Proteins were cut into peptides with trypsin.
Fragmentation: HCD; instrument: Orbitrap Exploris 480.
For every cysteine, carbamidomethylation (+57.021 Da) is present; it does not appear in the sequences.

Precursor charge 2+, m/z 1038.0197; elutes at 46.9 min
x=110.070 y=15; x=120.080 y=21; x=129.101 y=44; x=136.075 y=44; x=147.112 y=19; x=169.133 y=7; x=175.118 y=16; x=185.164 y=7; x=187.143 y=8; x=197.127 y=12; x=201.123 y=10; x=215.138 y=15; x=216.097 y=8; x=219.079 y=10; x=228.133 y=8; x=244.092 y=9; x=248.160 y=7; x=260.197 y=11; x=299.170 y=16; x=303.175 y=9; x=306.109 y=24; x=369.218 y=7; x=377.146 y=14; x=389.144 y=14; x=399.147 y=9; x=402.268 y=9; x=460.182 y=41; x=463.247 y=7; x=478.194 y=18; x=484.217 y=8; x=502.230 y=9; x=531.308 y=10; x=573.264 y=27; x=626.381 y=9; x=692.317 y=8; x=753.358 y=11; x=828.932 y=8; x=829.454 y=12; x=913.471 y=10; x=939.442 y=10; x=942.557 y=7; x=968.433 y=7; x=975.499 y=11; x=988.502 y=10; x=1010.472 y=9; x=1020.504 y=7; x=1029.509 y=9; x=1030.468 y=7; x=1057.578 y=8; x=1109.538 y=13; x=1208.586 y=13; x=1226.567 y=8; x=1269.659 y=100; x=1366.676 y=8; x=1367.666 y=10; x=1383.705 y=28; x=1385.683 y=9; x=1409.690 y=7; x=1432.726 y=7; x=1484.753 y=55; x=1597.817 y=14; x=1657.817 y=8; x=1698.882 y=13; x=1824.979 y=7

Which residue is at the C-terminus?
K (lysine).

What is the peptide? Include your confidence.
#1 ASM[Oxidation]ATITNPDDLNALEAALK (0.99)

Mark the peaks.
y1-H2O 129.101 | y1 147.112 | int(TI-CO) 187.143 | int(TI-H2O) 197.127 | int(TI) 215.138 | int(TN) 216.097 | int(M[Oxidation]A) 219.079 | int(LN) 228.133 | y2 260.197 | int(LNA) 299.170 | b3 306.109 | b4 377.146 | y4 402.268 | b5-H2O 460.182 | b5 478.194 | y5 531.308 | b6-H2O 573.264 | y6-H2O 626.381 | b7 692.317 | y9 942.557 | precursor-NH3²⁺ 1029.509 | y10 1057.578 | y12 1269.659 | y13-NH3 1366.676 | y13 1383.705 | y14 1484.753 | y15 1597.817 | y16 1698.882

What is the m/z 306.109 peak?
Ion b3 is the peak at m/z 306.109: the first 3 residues (ASM), charge 1+.

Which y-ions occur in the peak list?
y1, y2, y4, y5, y9, y10, y12, y13, y14, y15 and y16.